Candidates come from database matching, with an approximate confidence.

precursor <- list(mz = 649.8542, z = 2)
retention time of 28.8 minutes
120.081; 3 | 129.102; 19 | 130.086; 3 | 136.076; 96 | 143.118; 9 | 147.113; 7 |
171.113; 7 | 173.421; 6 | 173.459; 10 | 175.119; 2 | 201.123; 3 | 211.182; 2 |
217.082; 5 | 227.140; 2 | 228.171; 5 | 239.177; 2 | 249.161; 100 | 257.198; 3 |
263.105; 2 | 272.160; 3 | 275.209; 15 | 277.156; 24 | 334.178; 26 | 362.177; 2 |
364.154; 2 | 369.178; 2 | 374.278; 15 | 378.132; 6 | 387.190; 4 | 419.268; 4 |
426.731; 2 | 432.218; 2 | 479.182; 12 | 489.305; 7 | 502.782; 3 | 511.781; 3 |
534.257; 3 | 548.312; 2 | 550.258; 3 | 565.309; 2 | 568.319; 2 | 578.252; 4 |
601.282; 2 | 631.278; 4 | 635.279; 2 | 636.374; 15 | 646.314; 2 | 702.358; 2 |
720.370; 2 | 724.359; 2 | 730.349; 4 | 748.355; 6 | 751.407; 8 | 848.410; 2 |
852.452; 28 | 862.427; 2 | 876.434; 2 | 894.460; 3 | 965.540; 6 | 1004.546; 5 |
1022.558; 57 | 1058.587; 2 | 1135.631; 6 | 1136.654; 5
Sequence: YLGLTDFDVKK (prob. 0.99)
Elemental formula: C61H95N13O18; Share of listed intensity explained: 85%; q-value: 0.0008; Taxon: Fusobacterium nucleatum; Precursor neutral mass: 1297.694 Da
Ions assigned:
  147.113 y1
  275.209 y2
  374.278 y3
  489.305 y4
  636.374 y5
  751.407 y6
  852.452 y7
  426.731 y7++
  965.540 y8
  1022.558 y9
  511.781 y9++
  1135.631 y10
  568.319 y10++
  277.156 b2
  334.178 b3
  548.312 b5
  129.102 y1-H2O
  130.086 y1-NH3
  257.198 y2-H2O
  1004.546 y9-H2O
  502.782 y9-H2O++
  249.161 a2
  143.118 LG-CO internal
  171.113 LG internal
  217.082 TD internal
  228.171 VK internal
  263.105 DF internal
  272.160 GLT internal
  364.154 TDF internal
  378.132 DFD internal
  387.190 GLTD internal
  479.182 TDFD internal
  120.081 imm F
  136.076 imm Y

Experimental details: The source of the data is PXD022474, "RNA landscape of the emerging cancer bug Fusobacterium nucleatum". The analysed material came from Fusobacterium nucleatum subsp. nucleatum ATCC 23726. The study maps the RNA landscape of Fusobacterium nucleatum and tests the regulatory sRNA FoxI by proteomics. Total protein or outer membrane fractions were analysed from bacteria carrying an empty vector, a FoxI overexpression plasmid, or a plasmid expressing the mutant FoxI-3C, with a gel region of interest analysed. Conditions of this sample: strain: ATCC 23726. The digesting enzyme was trypsin. MS instrument: Orbitrap Fusion | fragmentation: HCD.